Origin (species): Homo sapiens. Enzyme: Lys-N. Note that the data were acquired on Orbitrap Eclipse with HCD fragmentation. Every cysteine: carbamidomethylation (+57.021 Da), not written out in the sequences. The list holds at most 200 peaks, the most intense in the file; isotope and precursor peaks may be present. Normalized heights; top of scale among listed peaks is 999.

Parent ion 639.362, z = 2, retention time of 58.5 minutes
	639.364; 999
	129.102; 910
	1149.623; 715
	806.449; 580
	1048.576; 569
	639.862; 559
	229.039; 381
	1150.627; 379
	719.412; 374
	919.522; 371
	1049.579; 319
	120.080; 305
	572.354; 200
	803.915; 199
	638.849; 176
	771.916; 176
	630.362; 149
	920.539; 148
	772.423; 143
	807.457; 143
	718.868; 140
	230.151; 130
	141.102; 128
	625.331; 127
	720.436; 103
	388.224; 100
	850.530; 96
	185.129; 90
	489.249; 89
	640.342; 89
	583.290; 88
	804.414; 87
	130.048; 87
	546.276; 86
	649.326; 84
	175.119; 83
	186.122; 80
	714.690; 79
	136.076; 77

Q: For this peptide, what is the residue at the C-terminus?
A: Arginine, written R.

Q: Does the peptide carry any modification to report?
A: None.

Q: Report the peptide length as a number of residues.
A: It has 11 residues.

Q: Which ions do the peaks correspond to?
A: 120.080 is imm(F), 175.119 is y1, 185.129 is internal AL, 230.151 is b2, 388.224 is y3, 572.354 is y5, 630.362 is precursor-H2O^2, 639.364 is precursor^2, 639.862 is precursor^2 13C, 719.412 is y6, 806.449 is y7, 807.457 is y7 13C, 919.522 is y8, 1048.576 is y9, 1049.579 is y9 13C, 1149.623 is y10, 1150.627 is y10 13C

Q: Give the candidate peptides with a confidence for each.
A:
1. KTELSFALVNR [secure]

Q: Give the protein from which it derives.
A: Bis(5'-adenosyl)-triphosphatase (FHIT, P49789), residues 18 to 28.

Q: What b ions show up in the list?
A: b2.

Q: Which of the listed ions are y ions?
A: y1, y3, y5, y6, y7, y8, y9 and y10.

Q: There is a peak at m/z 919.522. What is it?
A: m/z 919.522, ion y8, the last 8 residues (LSFALVNR), charge 1+.